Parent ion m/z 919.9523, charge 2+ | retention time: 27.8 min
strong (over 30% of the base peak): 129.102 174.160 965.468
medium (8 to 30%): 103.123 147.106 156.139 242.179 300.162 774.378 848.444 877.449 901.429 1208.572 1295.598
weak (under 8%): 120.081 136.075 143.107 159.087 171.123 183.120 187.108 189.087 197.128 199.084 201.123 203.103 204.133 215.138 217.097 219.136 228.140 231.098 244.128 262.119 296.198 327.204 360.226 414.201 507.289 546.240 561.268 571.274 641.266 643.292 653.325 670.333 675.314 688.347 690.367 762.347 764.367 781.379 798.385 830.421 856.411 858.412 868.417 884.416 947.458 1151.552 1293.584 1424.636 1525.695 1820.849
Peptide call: VTITESGWPSQGQTYGK (prob. 0.99)
Modifications: none; Formula: C81H123N21O28; Theoretical neutral mass: 1837.8846 Da; Explained intensity: 44%; Stretches of unproven order: V1-T2, G12-Y15, G16-K17
Peak annotations: {"y2": 204.133, "y6": 653.325, "y7": 781.379, "y8": 868.417, "y9": 965.468, "y10": 1151.552, "y11": 1208.572, "y12": 1295.598, "y13": 1424.636, "y14": 1525.695, "b2": 201.123, "b7": 688.347, "y1-18": 129.102, "y2-17": 187.108, "y7-17": 764.367, "y9-18": 947.458, "b3-18": 296.198, "b7-18": 670.333, "b8-18": 856.411, "imm(Y)": 136.075}

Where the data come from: The protein sample was treated with trypsin for digestion.